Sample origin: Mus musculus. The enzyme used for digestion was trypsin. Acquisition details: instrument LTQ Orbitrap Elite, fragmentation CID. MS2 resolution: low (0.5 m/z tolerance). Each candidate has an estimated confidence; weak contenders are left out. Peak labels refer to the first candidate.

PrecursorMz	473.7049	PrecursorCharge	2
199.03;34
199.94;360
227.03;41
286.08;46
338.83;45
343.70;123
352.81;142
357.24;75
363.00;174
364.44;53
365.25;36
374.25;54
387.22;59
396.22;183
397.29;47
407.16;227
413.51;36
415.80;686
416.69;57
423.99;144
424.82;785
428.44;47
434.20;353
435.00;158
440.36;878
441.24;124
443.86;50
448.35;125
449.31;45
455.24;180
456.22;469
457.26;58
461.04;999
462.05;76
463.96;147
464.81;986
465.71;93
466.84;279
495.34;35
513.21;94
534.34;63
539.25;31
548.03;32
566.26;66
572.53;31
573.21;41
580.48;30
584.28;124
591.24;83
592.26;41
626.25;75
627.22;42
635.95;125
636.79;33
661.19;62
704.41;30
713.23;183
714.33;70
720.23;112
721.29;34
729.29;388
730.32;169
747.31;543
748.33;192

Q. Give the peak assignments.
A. 199.94 [y1]; 286.08 [b2]; 363.00 [y2]; 424.82 [precursor-98(2+)]; 434.20 [y3]; 464.81 [precursor-18(2+)]; 513.21 [b4]; 548.03 [y4]; 566.26 [b5-18]; 584.28 [b5]; 661.19 [y5]; 729.29 [b6-18]; 747.31 [b6]; 748.33 [b6 M+1]

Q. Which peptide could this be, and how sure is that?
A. ERLNAYT(ph) [0.95]

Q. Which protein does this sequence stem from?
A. Neuronal membrane glycoprotein M6-a (Gpm6a, P35802), residues 272 to 278.